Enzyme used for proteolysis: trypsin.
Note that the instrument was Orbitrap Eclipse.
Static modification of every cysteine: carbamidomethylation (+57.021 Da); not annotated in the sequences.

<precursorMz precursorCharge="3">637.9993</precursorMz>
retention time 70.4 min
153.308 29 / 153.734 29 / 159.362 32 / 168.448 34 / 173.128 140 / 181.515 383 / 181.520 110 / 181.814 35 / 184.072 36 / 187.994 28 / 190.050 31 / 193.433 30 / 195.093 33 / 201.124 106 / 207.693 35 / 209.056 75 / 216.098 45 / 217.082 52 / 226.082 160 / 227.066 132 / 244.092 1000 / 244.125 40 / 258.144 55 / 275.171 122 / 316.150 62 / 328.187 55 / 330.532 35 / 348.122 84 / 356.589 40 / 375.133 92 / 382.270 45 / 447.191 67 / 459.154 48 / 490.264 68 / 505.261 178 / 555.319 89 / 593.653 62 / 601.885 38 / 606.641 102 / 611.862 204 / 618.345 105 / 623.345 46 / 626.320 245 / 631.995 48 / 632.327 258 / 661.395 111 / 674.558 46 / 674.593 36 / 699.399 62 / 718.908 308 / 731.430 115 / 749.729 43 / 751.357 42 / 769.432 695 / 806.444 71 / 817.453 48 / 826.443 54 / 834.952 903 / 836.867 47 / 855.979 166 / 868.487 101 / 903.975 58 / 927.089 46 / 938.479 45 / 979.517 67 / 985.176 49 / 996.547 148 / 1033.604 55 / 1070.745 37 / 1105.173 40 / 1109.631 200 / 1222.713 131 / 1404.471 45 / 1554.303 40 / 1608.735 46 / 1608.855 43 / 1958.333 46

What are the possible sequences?
DQMTDVIIQHLITEQK - high

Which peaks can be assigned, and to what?
y2 275.171, y4 505.261, y5 618.345, y6 731.430, y7 868.487, y8 996.547, y9 1109.631, y9++ 555.319, y10 1222.713, y10++ 611.862, y11++ 661.395, y12++ 718.908, y13++ 769.432, y14++ 834.952, b2 244.092, b3 375.133, y2-NH3 258.144, y8-NH3 979.517, y8-NH3++ 490.264, y14-NH3++ 826.443, b2-H2O 226.082, b2-NH3 227.066, b4-NH3 459.154, a2 216.098, prec-H2O+++ 631.995, prec-NH3+++ 632.327, internal-TD 217.082, internal-TDV 316.150, internal-DVI 328.187, internal-MTD 348.122, internal-MTDV 447.191

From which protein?
Intraflagellar transport protein 122 homolog (IFT122, H9CTG6), residues 308 to 323.

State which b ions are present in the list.
b2 and b3.

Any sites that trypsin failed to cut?
Missed sites: 0.

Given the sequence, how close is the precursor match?
Calculation gives m/z 637.9997, hence an error of -0.6 ppm.